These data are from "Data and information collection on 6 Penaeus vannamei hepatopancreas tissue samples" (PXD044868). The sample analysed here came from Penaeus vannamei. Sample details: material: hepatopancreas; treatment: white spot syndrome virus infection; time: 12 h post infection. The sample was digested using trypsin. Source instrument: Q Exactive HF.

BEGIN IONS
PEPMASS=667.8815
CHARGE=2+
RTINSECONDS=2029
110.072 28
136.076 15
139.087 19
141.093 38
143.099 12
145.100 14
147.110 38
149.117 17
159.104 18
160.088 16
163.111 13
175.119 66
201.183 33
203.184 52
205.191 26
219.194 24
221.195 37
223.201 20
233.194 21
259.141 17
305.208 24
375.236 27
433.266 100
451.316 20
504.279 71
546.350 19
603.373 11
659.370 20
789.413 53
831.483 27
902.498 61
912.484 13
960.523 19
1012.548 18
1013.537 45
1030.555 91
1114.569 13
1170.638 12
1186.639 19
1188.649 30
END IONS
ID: [iTRAQ8plex]-QLGLDEVTR (secure, 99%)
Mods: an iTRAQ 8-plex tag on the N-terminus; Theoretical neutral mass: 1333.7508 Da; Share of listed intensity explained: 40%; Bonds covered: 6 of 8; Taxon: Penaeus vannamei; Precursor neutral mass: 1333.748 Da; Peptide ends: one end was not made by the enzyme; Residues whose order the peaks leave open: L4-D5, V7-T8
Assigned peaks: b1 (433.266), y4 (504.279), y1 (175.119), y8 (902.498), y7 (789.413), b5 (831.483), y3 (375.236), p-NH3++ (659.370), b2 (546.350), b6 (960.523), y2-NH3 (259.141), b3 (603.373)